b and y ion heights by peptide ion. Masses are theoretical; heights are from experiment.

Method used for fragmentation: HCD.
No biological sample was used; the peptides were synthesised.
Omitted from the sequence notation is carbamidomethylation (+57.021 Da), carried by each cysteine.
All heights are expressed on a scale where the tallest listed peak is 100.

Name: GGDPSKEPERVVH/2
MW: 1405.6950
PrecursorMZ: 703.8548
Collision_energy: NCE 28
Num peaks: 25
115.050 1 b2
156.077 29 y1
230.077 1 b3
255.145 4 y2
327.130 2 b4
354.214 1 y3
414.162 3 b5
497.277 3 y8²⁺
510.315 2 y4
540.793 2 y9²⁺
542.257 3 b6
576.786 3 b11²⁺
589.320 100 y10²⁺
626.320 15 b12²⁺
646.833 3 y11²⁺
671.299 10 b7
736.410 30 y6
865.453 14 y7
897.395 1 b9
993.548 4 y8
1053.496 1 b10
1080.580 3 y9
1152.564 3 b11
1177.632 2 y10
1251.633 21 b12

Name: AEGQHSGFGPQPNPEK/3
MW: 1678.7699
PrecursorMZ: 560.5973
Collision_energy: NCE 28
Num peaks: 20
147.113 20 y1
187.108 19 y3²⁺
201.087 23 b2
258.108 4 b3
292.656 10 y5²⁺
373.208 22 y3
405.211 40 y7²⁺
433.722 15 y8²⁺
484.715 8 b10²⁺
487.251 7 y4
548.744 11 b11²⁺
584.304 100 y5
647.812 6 y12²⁺
654.292 7 b13²⁺
667.279 8 b7
740.352 41 y14²⁺
767.339 6 b15²⁺
809.415 12 y7
814.348 16 b8
871.369 35 b9

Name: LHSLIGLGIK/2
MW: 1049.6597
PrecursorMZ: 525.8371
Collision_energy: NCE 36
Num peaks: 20
147.113 31 y1
251.150 100 b2
260.197 7 y2
311.190 1 b6²⁺
317.218 26 y3
338.182 17 b3
367.732 1 b7²⁺
430.302 9 y4
451.266 6 b4
469.295 44 y9²⁺
487.324 29 y5
564.350 2 b5
600.408 18 y6
621.372 6 b6
713.492 16 y7
734.456 1 b7
791.477 8 b8
800.524 71 y8
904.561 1 b9
937.583 3 y9

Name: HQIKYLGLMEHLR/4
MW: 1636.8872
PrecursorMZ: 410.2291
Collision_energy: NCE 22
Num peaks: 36
175.119 10 y1
213.135 17 y3²⁺
254.156 5 b4²⁺
266.125 23 b2
277.656 4 y4²⁺
288.203 19 y2
323.516 3 y8³⁺
335.687 28 b5²⁺
343.176 14 y5²⁺
362.204 2 b9³⁺
377.871 15 y9³⁺
379.209 28 b3
392.229 20 b6²⁺
399.718 13 y6²⁺
405.218 6 b10³⁺
420.569 4 y10³⁺
420.740 5 b7²⁺
425.262 27 y3
428.229 100 y7²⁺
450.904 10 b11³⁺
458.264 11 y11³⁺
477.282 21 b8²⁺
484.771 70 y8²⁺
488.599 2 b12³⁺
500.950 8 y12³⁺
507.304 21 b4
542.802 8 b9²⁺
554.305 26 y4
566.303 35 y9²⁺
607.324 5 b10²⁺
630.350 3 y10²⁺
670.367 3 b5
675.853 1 b11²⁺
685.345 17 y5
798.429 2 y6
855.451 11 y7

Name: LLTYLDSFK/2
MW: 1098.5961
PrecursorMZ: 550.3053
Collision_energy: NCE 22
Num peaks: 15
147.113 1 y1
227.175 40 b2
328.223 7 b3
381.213 2 y3
386.697 1 y6²⁺
437.221 8 y7²⁺
491.286 1 b4
493.763 2 y8²⁺
496.240 3 y4
604.370 1 b5
609.324 9 y5
719.397 1 b6
772.388 15 y6
873.435 100 y7
986.519 8 y8

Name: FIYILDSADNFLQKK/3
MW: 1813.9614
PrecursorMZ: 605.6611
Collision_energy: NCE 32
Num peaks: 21
147.113 44 y1
261.160 95 b2
275.208 22 y2
389.235 5 y6²⁺
403.266 15 y3
424.223 20 b3
482.267 7 y8²⁺
516.350 12 y4
525.783 20 y9²⁺
537.307 7 b4
583.296 35 y10²⁺
639.838 100 y11²⁺
696.380 45 y12²⁺
777.462 22 y6
777.912 91 y13²⁺
834.454 17 y14²⁺
892.489 17 y7
963.526 14 y8
1050.558 27 y9
1165.585 42 y10
1278.669 47 y11

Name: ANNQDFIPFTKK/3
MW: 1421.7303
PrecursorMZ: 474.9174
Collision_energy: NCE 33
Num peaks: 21
147.113 9 y1
186.087 10 b2
275.208 12 y2
300.130 3 b3
310.692 39 y5²⁺
367.234 1 y6²⁺
376.255 19 y3
428.189 3 b4
440.768 1 y7²⁺
498.282 1 y8²⁺
523.324 17 y4
543.216 15 b5
562.311 1 y9²⁺
620.377 100 y5
676.354 1 y11²⁺
690.284 10 b6
733.461 4 y6
803.368 1 b7
880.529 2 y7
995.556 4 y8
1123.615 1 y9

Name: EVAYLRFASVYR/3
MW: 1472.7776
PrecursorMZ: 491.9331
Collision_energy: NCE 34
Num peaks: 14
175.119 10 y1
229.118 4 b2
262.645 1 y4²⁺
300.155 1 b3
338.182 6 y2
437.251 3 y3
449.748 14 y7²⁺
506.290 59 y8²⁺
524.283 13 y4
587.822 48 y9²⁺
595.320 5 y5
623.341 100 y10²⁺
672.875 4 y11²⁺
742.388 7 y6

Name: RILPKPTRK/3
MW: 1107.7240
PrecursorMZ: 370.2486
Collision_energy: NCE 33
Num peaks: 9
251.161 14 y4²⁺
270.192 22 b2
383.277 100 b3
404.262 14 y3
480.329 6 b4
501.314 91 y4
608.424 8 b5
629.409 6 y5
726.462 5 y6

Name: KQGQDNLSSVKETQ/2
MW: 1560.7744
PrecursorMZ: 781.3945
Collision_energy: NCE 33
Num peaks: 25
147.076 79 y1
248.124 74 y2
257.161 17 b2
314.182 5 b3
377.167 9 y3
442.241 10 b4
505.262 83 y4
557.268 34 b5
604.330 16 y5
657.836 100 b12²⁺
671.311 13 b6
691.362 22 y6
708.360 76 b13²⁺
717.347 16 y13²⁺
778.394 35 y7
784.395 35 b7
871.427 20 b8
891.478 8 y8
958.459 25 b9
1005.521 16 y9
1057.527 74 b10
1120.548 8 y10
1185.622 17 b11
1305.628 24 y12
1314.665 11 b12